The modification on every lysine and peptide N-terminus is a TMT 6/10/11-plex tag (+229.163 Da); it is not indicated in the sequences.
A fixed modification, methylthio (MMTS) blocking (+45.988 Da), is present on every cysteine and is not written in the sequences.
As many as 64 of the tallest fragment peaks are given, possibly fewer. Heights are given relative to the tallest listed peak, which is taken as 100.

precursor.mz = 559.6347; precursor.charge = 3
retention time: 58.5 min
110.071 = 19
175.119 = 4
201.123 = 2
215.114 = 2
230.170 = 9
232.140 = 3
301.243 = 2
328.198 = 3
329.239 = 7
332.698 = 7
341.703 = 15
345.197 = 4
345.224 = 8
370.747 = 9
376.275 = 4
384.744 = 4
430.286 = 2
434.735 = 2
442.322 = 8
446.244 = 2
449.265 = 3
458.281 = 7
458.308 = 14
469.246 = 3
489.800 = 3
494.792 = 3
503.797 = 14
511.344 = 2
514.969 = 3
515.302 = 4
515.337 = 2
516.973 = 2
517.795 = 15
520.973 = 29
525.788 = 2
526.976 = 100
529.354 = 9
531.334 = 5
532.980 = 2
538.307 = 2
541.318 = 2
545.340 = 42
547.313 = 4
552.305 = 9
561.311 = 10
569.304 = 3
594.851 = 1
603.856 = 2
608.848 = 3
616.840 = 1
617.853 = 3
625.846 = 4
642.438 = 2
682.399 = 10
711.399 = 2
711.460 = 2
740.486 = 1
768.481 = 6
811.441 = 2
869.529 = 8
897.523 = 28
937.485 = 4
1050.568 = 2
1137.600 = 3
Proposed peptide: VISLS(ph)GEHSIIGR (0.99)
Modifications: phosphorylation on S5; Chemical formula: C67[13C]4H123N19[15N]O24P; Monoisotopic mass: 1675.8861 Da; Matched intensity: 72%; Bonds covered: 12 of 12; Residues the ladder does not order: none
Marked peaks: {"110.071": "Imm-H", "175.119": "y1", "201.123": "internal-IS", "215.114": "y2-NH3", "230.170": "whole tag", "232.140": "y2", "301.243": "a1", "328.198": "y3-NH3", "329.239": "b1", "332.698": "y6-H2O^2", "341.703": "y6^2", "345.224": "y3", "434.735": "y8^2", "442.322": "b2", "458.308": "y4", "469.246": "y9-H3PO4^2", "511.344": "b3-H2O", "517.795": "b8-H3PO4^2", "525.788": "y10-H3PO4^2", "526.976": "precursor-H3PO4^3", "529.354": "b3", "545.340": "y5", "561.311": "b9-H3PO4^2", "569.304": "y11-H3PO4^2", "617.853": "b10-H3PO4^2", "625.846": "y12-H3PO4^2", "642.438": "b4", "682.399": "y6", "711.460": "b5-H3PO4", "768.481": "b6-H3PO4", "811.441": "y7", "897.523": "b7-H3PO4", "937.485": "y9-H3PO4", "1050.568": "y10-H3PO4", "1137.600": "y11-H3PO4"}

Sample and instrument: The sample material stems from Mus musculus. The protease here was trypsin. Instrument for these spectra: Orbitrap Fusion Lumos.